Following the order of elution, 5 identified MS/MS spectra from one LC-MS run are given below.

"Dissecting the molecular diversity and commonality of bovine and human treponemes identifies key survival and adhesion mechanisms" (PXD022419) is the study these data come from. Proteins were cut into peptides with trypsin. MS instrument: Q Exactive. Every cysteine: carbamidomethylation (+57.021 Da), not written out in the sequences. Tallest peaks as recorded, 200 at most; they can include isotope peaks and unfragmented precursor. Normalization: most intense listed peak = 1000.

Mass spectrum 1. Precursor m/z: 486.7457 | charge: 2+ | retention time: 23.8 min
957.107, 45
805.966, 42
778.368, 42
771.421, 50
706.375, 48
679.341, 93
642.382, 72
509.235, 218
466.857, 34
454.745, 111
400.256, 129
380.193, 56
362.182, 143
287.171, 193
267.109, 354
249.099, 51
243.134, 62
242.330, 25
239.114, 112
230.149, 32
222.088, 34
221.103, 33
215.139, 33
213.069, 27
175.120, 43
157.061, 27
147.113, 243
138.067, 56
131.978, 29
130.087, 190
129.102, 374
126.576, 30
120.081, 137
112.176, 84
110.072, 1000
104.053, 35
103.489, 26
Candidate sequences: {"HELEIGM[Oxidation]K": "very high, 99%"}
Assigned peaks: M immonium at 104.053; H immonium at 110.072; y1-18 at 129.102; y1-17 at 130.087; y1 at 147.113; internal EL-28 at 215.139; y2-64 at 230.149; a2 at 239.114; internal EL at 243.134; b2-18 at 249.099; b2 at 267.109; y3-64 at 287.171; b3-18 at 362.182; b3 at 380.193; y4-64 at 400.256; parent-64(2+) at 454.745; b4 at 509.235; y6-64 at 642.382; b6 at 679.341; y6 at 706.375; y7-64 at 771.421

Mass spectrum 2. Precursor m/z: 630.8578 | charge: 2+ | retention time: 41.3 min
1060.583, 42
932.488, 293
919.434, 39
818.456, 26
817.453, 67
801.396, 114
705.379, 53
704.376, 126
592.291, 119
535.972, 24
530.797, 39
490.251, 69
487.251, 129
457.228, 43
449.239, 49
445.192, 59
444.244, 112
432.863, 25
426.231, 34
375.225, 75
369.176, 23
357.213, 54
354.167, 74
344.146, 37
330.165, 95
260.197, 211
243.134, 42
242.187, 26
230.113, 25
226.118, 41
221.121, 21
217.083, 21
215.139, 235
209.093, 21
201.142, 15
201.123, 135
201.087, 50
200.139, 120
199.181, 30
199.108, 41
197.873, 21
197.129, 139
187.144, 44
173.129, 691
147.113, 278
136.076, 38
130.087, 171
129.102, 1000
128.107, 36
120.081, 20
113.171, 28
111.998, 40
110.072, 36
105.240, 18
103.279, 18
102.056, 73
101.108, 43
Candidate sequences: {"SIKDITIDDLK": "very high, 99%"}
Assigned peaks: K immonium at 101.108; y1-18 at 129.102; y1-17 at 130.087; y1 at 147.113; a2 at 173.129; internal IT-28 at 187.144; internal IT-18 at 197.129; b2 at 201.123; internal IT at 215.139; y2-18 at 242.187; y2 at 260.197; internal DIT at 330.165; internal IDD at 344.146; y3-18 at 357.213; y3 at 375.225; b4-18 at 426.231; b4 at 444.244; internal TIDD at 445.192; internal IDDL at 457.228; y4 at 490.251; y9(2+) at 530.797; y6 at 704.376; y6 iso1 at 705.379; y7 at 817.453; y7 iso1 at 818.456; y8 at 932.488; y9 at 1060.583

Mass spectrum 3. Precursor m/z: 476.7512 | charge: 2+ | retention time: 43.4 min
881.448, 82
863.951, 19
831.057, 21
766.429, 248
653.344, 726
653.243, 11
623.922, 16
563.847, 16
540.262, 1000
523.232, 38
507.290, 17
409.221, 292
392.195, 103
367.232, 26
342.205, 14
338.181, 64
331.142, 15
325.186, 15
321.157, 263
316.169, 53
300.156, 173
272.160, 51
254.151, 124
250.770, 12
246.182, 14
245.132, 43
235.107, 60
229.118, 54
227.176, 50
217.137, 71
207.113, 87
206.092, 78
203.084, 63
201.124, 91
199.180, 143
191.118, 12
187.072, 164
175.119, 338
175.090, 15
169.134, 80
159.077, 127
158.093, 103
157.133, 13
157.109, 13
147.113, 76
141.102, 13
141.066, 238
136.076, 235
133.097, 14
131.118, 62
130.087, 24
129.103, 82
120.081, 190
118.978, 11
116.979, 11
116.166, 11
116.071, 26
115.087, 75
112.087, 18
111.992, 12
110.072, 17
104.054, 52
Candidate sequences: {"ADLLMAYR": "very high, 99%"}
Assigned peaks: M immonium at 104.054; R-17 immonium at 112.087; Y immonium at 136.076; y1-18 at 157.109; y1-17 at 158.093; a2 at 159.077; internal MA-28 at 175.090; y1 at 175.119; b2 at 187.072; internal LL-28 at 199.180; internal DL-28 at 201.124; internal MA at 203.084; internal AY-28 at 207.113; internal LM-28 at 217.137; internal LL at 227.176; internal DL at 229.118; internal AY at 235.107; internal LM at 245.132; a3 at 272.160; b3 at 300.156; internal LMA at 316.169; y2-17 at 321.157; y2 at 338.181; internal DLL at 342.205; y3-17 at 392.195; y3 at 409.221; y4-17 at 523.232; y4 at 540.262; y5 at 653.344; y6 at 766.429; y7 at 881.448

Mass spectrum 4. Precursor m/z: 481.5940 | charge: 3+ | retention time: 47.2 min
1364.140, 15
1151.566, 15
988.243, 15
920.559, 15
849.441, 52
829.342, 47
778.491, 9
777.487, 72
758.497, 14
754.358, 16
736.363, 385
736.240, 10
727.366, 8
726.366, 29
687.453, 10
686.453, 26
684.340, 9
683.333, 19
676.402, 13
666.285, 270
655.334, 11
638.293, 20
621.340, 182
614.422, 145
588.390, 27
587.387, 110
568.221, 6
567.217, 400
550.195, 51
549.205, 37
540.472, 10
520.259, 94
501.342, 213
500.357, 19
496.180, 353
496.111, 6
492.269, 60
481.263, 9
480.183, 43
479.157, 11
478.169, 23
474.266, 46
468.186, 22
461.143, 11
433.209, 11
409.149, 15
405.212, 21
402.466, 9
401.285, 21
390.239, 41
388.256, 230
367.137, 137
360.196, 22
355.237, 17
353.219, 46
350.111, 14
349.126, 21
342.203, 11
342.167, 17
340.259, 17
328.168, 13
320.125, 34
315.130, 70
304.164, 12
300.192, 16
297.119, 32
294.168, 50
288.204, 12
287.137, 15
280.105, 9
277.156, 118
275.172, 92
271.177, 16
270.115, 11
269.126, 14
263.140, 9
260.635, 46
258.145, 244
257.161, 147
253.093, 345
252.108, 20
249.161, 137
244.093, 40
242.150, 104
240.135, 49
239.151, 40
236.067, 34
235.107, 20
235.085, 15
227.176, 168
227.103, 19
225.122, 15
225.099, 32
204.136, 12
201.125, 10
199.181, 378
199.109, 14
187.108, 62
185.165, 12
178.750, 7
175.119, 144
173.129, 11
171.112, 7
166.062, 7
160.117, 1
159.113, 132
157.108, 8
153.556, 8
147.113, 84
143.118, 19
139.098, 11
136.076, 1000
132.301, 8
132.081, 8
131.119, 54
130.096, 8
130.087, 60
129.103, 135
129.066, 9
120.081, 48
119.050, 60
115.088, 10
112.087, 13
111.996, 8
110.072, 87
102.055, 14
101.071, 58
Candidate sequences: {"DHNEAVYLILQK": "very high, 99%"}
Assigned peaks: Q immonium at 101.071; E immonium at 102.055; H immonium at 110.072; y1-18 at 129.103; y1-17 at 130.087; Y immonium at 136.076; internal AV-28 at 143.118; y1 at 147.113; internal AV at 171.112; internal LI-28 at 199.181; a2 at 225.099; internal LI at 227.176; b2-18 at 235.085; internal LQ at 242.150; internal NE at 244.093; internal YL-28 at 249.161; internal HN at 252.108; b2 at 253.093; y2-18 at 257.161; y2-17 at 258.145; internal VY at 263.140; y2 at 275.172; internal YL at 277.156; internal NEA-18 at 297.119; internal NEA at 315.130; internal LIL at 340.259; b3-18 at 349.126; b3-17 at 350.111; internal ILQ at 355.237; b3 at 367.137; y3 at 388.256; internal YLI at 390.239; a4 at 468.186; b4-18 at 478.169; b4-17 at 479.157; b4 at 496.180; y4 at 501.342; b5-18 at 549.205; b5-17 at 550.195; b5 at 567.217; b5 iso1 at 568.221; y5 at 614.422; a6 at 638.293; b6 at 666.285; y6 at 777.487; y6 iso1 at 778.491; b7 at 829.342; b10-17 at 1151.566
Likely also present: RHPEYAVSVLLR [z=3] - y1 at 175.119; y2 at 288.204; b2 at 294.168; y3 at 401.285; y4 at 500.357; b4 at 520.259; y5 at 587.387; y6 at 686.453; y8 at 920.559

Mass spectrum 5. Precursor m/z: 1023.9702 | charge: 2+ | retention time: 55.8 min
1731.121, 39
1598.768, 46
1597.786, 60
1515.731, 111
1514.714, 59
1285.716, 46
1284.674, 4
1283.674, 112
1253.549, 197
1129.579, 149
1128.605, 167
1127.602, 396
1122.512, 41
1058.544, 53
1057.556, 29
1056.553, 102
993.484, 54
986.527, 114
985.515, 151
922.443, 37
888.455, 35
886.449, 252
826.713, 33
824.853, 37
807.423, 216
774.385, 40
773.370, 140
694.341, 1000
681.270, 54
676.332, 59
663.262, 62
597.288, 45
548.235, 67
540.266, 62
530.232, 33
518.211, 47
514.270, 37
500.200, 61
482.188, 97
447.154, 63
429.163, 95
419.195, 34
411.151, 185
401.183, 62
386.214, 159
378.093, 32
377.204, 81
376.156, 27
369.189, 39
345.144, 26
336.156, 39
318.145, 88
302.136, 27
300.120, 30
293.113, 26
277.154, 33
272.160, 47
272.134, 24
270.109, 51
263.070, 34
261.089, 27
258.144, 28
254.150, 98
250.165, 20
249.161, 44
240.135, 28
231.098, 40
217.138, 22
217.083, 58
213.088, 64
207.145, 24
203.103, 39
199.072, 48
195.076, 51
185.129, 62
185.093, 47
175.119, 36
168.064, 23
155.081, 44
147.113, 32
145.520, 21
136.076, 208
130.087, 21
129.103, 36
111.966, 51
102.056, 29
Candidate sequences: {"ETDTAYIMEADLPGYTEK": "very high, 99%"}
Assigned peaks: a1 at 102.056; y1-18 at 129.103; y1-17 at 130.087; Y immonium at 136.076; y1 at 147.113; internal PG at 155.081; internal TD-18 at 199.072; a2 at 203.103; b2-18 at 213.088; internal TD at 217.083; b2 at 231.098; internal YI-28 at 249.161; y2-18 at 258.144; internal ME at 261.089; internal YI at 277.154; internal PGY at 318.145; internal TAY at 336.156; y3 at 377.204; internal PGYT at 419.195; b4-18 at 429.163; internal MEAD at 447.154; b5-18 at 500.200; b5 at 518.211; y4 at 540.266; internal PGYTE at 548.235; y5 at 597.288; b6-18 at 663.262; y6-18 at 676.332; b6 at 681.270; y6 at 694.341; y7 at 807.423; y8 at 922.443; y9 at 993.484
Likely also present: IASLM[Oxidation]DDGVAAVIMQQPNR [z=2] - y1 at 175.119; b2 at 185.129; b3 at 272.160; y3 at 386.214; y4 at 514.270; y6 at 773.370; y10 at 1127.602